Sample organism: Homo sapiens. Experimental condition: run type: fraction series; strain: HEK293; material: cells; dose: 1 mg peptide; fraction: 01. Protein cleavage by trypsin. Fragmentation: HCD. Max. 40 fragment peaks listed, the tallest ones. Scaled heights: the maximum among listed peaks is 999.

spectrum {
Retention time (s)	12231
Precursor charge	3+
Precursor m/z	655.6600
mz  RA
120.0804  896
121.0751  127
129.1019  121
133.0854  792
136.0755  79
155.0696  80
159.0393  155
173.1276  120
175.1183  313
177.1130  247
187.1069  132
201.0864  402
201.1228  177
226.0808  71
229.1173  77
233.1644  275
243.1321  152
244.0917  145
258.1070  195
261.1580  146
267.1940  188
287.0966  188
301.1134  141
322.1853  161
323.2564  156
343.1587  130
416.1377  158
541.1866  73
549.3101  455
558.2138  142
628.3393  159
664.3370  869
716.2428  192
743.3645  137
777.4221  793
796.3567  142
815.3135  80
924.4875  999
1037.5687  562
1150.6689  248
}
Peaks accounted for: 175.1183 -> y1 +R | 322.1853 -> y2 +F | 549.3101 -> y4 +NI | 664.3370 -> y5 +D | 777.4221 -> y6 +I | 924.4875 -> y7 +F | 1037.5687 -> y8 +L | 159.0393 -> b1 +(carb)-D | 287.0966 -> b2 +Q | 416.1377 -> b3 +E | 716.2428 -> b6 +GQD | 815.3135 -> b7 +V | 201.1228 -> ID-CO internal | 229.1173 -> ID internal | 233.1644 -> LF-CO internal | 244.0917 -> QD internal | 258.1070 -> QE internal | 261.1580 -> LF internal | 301.1134 -> GQD internal | 343.1587 -> QDV internal | 120.0804 -> F immonium
Top hit: (carb)-DQEGQDVLLFIDNIFR (99%)
Modifications: carbamylation on the N-terminus
Formula: C87H133N23O29
Monoisotopic mass: 1963.9640 Da
Mass error: -2.9 ppm
Cleavages seen: 12 of 15
Protein match: ATP synthase F(1) complex subunit beta, mitochondrial (ATP5F1B, P06576)
Protein positions: 295-310
Organism: Homo sapiens
Order not shown by the fragments: G4-D6, N13-I14